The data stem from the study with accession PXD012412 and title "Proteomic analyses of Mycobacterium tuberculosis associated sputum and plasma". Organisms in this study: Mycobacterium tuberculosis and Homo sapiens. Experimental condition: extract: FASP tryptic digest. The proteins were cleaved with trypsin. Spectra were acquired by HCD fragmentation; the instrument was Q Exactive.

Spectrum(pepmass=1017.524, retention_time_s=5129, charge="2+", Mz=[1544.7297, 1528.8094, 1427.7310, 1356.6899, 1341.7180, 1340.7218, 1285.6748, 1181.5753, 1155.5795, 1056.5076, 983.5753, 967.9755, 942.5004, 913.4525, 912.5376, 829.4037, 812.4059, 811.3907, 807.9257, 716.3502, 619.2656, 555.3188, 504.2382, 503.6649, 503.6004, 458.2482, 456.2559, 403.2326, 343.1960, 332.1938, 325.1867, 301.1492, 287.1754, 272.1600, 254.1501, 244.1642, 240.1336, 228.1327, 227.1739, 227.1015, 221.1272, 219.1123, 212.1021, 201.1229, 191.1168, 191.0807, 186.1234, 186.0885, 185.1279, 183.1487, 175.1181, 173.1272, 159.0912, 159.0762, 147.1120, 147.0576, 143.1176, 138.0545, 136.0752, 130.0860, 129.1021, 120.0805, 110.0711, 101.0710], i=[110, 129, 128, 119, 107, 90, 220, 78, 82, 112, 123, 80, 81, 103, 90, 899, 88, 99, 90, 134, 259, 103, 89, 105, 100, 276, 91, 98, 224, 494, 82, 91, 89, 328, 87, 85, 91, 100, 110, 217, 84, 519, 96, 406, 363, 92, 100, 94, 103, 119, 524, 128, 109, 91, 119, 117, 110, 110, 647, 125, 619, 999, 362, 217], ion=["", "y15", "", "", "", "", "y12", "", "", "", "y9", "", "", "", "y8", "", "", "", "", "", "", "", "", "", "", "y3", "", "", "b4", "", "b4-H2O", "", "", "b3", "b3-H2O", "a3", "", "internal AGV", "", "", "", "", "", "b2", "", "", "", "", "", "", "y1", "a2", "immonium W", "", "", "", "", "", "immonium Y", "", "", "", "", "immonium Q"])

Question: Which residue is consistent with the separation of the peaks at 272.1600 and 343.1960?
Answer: The gap equals 71.0360 and corresponds to alanine (A), which has a residue mass of 71.0371.

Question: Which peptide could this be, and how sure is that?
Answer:
  SLAAYTAACQAAGVAVKPWR: strong, 90%

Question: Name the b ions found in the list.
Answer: b2, b3 and b4.